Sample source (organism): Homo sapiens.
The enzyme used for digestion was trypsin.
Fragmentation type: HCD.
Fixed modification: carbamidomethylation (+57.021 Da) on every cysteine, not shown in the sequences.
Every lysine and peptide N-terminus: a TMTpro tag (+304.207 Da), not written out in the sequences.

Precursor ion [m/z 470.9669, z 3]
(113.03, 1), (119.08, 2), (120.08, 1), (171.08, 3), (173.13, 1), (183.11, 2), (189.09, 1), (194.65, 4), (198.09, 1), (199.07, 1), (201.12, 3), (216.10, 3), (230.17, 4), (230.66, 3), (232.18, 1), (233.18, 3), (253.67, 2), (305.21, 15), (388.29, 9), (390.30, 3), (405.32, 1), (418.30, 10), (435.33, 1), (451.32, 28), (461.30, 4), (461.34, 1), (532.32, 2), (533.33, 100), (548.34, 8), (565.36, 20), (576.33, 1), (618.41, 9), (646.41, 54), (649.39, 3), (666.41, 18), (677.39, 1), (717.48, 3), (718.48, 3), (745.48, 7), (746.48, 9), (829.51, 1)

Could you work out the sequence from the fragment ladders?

Precursor: m/z 470.9669; charge: 3+; neutral mass: 1409.879 Da.

y series, read from the C-terminus, beginning at water plus a proton (19.018):
y1 451.32: +432.30 = K(+304.21)
y2 565.36: +114.04 = N
y3 666.41: +101.05 = T
Step from the final y ion to the whole peptide (MH+): 744.48 = a gap (residues unknown)

b ions, from the N-terminus, starting at a proton (1.007):
b1 418.30: +417.29 = L/I with the terminal +304.21
b2 533.33: +115.03 = D
b3 646.41: +113.08 = L/I
b4 745.48: +99.07 = V
Gap from the last b ion to MH+ - H2O: 647.40 = a gap (residues unknown)

Matched peptide: LDLVTNK. Calculated mass: 1409.874 Da. These steps cannot tell L from I.

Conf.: confident, 99%
Annotated peaks: {"451.32": "y1", "565.36": "y2", "666.41": "y3", "418.30": "b1", "533.33": "b2", "646.41": "b3", "745.48": "b4", "548.34": "y2-17", "649.39": "y3-17", "390.30": "a1", "618.41": "a3", "717.48": "a4", "173.13": "int VT-28", "183.11": "int VT-18", "198.09": "int TN-18", "201.12": "int VT", "216.10": "int TN", "305.21": "whole tag"}